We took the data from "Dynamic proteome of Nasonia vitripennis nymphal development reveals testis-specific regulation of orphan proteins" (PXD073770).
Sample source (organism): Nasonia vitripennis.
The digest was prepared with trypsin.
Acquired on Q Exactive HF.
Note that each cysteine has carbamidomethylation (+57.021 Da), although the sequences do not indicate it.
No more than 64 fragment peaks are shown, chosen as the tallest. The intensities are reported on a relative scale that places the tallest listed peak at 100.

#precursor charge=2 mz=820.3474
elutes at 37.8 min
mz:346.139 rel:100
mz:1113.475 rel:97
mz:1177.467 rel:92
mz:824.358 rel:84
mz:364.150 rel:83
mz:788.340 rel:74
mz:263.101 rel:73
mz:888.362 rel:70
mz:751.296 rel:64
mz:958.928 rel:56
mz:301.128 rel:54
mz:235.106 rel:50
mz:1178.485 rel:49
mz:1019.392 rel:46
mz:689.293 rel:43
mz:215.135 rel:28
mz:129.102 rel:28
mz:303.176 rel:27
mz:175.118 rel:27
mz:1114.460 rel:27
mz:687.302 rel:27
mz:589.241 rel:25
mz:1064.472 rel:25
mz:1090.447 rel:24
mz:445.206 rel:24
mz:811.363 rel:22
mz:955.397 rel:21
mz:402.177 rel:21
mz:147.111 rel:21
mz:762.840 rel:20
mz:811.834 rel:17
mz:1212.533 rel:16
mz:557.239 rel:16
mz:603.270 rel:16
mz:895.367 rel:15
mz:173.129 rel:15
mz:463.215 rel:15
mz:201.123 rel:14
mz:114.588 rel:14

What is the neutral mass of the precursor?
M = (m/z − 1.00728) × 2 = 1638.680 Da.

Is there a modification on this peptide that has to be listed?
Yes; oxidation on M11.

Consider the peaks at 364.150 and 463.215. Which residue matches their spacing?
They sit 99.065 apart, and that matches valine (V) (residue mass 99.068).

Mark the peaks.
ion	m/z
int. TV-28	173.13
y1	175.12
int. TV	201.12
a2	235.11
b2	263.10
y2	303.18
b3-18	346.14
b3	364.15
b4-18	445.21
b4	463.22
y10-64^2	557.24
y10^2	589.24
b6-18	603.27
y6-64	687.30
y12^2	689.29
y6	751.30
y13^2	762.84
precursor-64^2	788.34
precursor-17^2	811.83
y7-64	824.36
y7	888.36
y8-64	955.40
y8	1019.39
y9	1090.45
y10-64	1113.48
y10	1177.47
y11-64	1212.53

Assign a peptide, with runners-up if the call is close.
DFTVSAMHGDM[Oxidation]EQR
Confidence in the match: 99%

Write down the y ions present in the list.
y1, y2, y6, y7, y8, y9, y10, y12 and y13.

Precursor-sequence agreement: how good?
Error in ppm: +2.2 (calculated m/z 820.3456).